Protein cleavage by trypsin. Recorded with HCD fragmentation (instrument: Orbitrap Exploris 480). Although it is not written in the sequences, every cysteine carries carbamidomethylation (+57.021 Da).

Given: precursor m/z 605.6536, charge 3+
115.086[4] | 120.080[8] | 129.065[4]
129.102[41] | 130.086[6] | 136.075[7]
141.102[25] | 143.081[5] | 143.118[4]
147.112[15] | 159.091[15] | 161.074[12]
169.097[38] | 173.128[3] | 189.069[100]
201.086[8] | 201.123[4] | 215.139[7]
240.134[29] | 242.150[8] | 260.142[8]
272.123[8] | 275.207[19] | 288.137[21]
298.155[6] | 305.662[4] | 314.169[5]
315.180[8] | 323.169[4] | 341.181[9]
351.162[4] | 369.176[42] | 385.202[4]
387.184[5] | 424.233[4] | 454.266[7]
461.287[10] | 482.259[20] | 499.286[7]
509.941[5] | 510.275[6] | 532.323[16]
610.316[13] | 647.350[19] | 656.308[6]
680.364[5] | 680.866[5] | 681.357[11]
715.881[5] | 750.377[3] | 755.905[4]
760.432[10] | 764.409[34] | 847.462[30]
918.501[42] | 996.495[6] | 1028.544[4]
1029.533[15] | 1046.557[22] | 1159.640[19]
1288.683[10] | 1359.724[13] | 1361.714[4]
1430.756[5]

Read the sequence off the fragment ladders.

The precursor m/z of 605.6536 at charge 3+ translates to a neutral mass of 1813.939 Da.

y series, read from the C-terminus, starting from water plus a proton (19.018):
y1 147.112: +128.094 = K
y2 275.207: +128.095 = K
y3 461.287: +186.080 = W
y4 532.323: +71.036 = A
y5 647.350: +115.027 = D
y6 760.432: +113.082 = L/I
y7 847.462: +87.030 = S
y8 918.501: +71.039 = A
y9 1046.557: +128.056 = Q
y10 1159.640: +113.083 = L/I
y11 1288.683: +129.043 = E
y12 1359.724: +71.041 = A
y13 1430.756: +71.032 = A
Delta mass, final y ion to intact peptide (MH+): 384.19 = an unassigned stretch

b ions in order from the N-terminus, measured from a proton (1.007):
b2 189.069: +188.062 = maybe G + M, or S + T; order not shown
b3 288.137: +99.068 = V
b ion 656.308: +368.171 = an unassigned stretch

Across the two ladders, b 288.137 to the complement of y 1430.756: 97.06 = P

Combined: [188.062 Da]VPAAELQASLDAWKK. These steps give only the mass of each gap. Mass does not tell L from I, so L stands for either.

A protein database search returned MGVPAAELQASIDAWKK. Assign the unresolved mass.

188.062 = MG (calculated 188.062)
Its calculated mass is 1813.940 Da, and the precursor gives 1813.939.

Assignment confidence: high, 99%
Ions assigned:
ion	m/z
AA-CO internal	115.086
y1-H2O	129.102
y1-NH3	130.086
PA-CO internal	141.102
AA internal	143.081
y1	147.112
imm. W	159.091
a2	161.074
PA internal	169.097
SI-CO internal	173.128
b2	189.069
AE internal	201.086
SI internal	201.123
PAA internal	240.134
LQ internal	242.150
a3	260.142
AAE internal	272.123
y2	275.207
b3	288.137
AEL internal	314.169
WK internal	315.180
PAAE internal	369.176
ASID internal	387.184
y7(2+)	424.233
y3	461.287
PAAEL internal	482.259
y14(3+)	509.941
y14(3+) M+1	510.275
y4	532.323
PAAELQ internal	610.316
y5	647.350
b7	656.308
y12(2+)	680.364
y12(2+) M+1	680.866
y13(2+)	715.881
y14-NH3(2+)	755.905
y6	760.432
y14(2+)	764.409
y7	847.462
y8	918.501
y9-H2O	1028.544
y9-NH3	1029.533
y9	1046.557
y10	1159.640
y11	1288.683
y12	1359.724
y13	1430.756